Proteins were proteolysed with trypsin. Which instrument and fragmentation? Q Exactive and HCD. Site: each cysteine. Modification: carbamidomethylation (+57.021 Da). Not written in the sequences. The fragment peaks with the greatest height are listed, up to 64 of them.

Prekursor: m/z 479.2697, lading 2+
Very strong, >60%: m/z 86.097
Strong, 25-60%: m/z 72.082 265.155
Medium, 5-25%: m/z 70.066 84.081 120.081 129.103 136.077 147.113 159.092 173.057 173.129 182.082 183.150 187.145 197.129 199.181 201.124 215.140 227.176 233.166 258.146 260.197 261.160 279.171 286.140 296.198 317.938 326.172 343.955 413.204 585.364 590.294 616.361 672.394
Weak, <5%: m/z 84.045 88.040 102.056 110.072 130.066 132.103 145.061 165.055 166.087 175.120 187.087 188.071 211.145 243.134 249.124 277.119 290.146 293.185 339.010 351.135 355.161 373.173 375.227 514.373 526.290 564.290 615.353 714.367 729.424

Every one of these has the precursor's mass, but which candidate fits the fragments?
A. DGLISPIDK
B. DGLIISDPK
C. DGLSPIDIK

C - DGLSPIDIK. In terms of matched b and y ions, the counts are 5 for A, 5 for B and 9 for C.

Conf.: very high
Fragment ions: 70.066 is immonium P; 84.081 is immonium K-NH3; 86.097 is immonium L/I; 88.040 is a1; 129.103 is y1-H2O; 145.061 is a2; 147.113 is y1; 173.057 is b2; 258.146 is a3; 260.197 is y2; 286.140 is b3; 293.185 is y5++; 326.172 is int PID; 355.161 is b4-H2O; 373.173 is b4; 375.227 is y3; 413.204 is int SPID; 585.364 is y5; 672.394 is y6